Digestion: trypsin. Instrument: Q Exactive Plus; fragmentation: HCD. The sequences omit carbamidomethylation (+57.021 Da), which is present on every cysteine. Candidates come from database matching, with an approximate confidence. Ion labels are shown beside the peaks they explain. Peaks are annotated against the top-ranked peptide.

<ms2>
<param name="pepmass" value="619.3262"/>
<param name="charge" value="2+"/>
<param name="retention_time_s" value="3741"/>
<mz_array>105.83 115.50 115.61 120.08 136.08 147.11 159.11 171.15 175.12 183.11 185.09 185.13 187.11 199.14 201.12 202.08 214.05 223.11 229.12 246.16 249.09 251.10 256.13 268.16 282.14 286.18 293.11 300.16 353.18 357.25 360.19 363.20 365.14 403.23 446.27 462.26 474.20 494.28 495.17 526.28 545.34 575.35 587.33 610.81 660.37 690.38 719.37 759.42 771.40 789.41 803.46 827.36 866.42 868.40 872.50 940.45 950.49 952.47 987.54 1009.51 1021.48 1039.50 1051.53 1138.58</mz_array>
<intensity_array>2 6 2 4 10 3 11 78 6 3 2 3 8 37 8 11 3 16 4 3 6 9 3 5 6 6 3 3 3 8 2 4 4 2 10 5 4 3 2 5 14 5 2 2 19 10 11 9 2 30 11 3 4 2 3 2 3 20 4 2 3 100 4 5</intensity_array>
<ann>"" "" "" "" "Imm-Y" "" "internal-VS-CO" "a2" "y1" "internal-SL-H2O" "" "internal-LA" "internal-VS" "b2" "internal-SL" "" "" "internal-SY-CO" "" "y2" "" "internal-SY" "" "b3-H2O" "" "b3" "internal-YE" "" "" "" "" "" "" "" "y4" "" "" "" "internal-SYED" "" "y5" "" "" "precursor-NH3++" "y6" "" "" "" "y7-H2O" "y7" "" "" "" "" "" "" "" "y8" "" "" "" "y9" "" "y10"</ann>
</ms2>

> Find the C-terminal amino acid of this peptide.
That is arginine (R).

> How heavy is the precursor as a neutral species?
Neutral mass = 2 × (m/z − 1.00728) = 1236.638 Da.

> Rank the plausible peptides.
VVSYEDVSLAR
P(correct): 99%

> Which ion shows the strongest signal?
The annotation at m/z 1039.50 is y9, which stands for the last 9 residues (SYEDVSLAR), charge 1+.